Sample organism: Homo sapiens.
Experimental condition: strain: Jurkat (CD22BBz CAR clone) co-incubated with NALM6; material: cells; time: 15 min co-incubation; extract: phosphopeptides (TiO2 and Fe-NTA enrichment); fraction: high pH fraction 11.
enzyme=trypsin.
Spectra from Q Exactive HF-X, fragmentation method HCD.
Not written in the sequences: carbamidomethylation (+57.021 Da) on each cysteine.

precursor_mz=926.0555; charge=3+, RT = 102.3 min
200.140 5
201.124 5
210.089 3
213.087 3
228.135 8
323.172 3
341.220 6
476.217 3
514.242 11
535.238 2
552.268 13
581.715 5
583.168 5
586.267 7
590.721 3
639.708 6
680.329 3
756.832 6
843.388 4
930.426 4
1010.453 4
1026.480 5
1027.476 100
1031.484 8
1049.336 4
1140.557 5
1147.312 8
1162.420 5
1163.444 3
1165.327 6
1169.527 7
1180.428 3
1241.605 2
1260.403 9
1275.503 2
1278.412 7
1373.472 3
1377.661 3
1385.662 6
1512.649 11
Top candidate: ES(ph)SHNS(ph)SFELIGSTIPSYQPCNR(+6)
Certainty: less likely
Runners-up: ESS(ph)HNS(ph)SFELIGSTIPSYQPCNR(+6) (less likely); ES(ph)SHNSS(ph)FELIGSTIPSYQPCNR(+6) (less likely); ESS(ph)HNSS(ph)FELIGSTIPSYQPCNR(+6) (less likely)
Observed mass: 2775.145 Da
Annotation for the first candidate: 552.268: y(4), 680.329: y(5), 843.388: y(6), 930.426: y(7), 1027.476: y(8), 514.242: y(8) 2+, 1140.557: y(9), 1241.605: y(10), 1385.662: y(12), 1165.327: b(9), 583.168: b(9) 2+, 1278.412: b(10), 639.708: b(10) 2+, 535.238: y(4)-NH3, 1010.453: y(8)-NH3, 1147.312: b(9)-H2O, 1180.428: b(10)-H3PO4, 1260.403: b(10)-H2O, 590.721: b(10)-H3PO4 2+, 476.217: internal PSYQ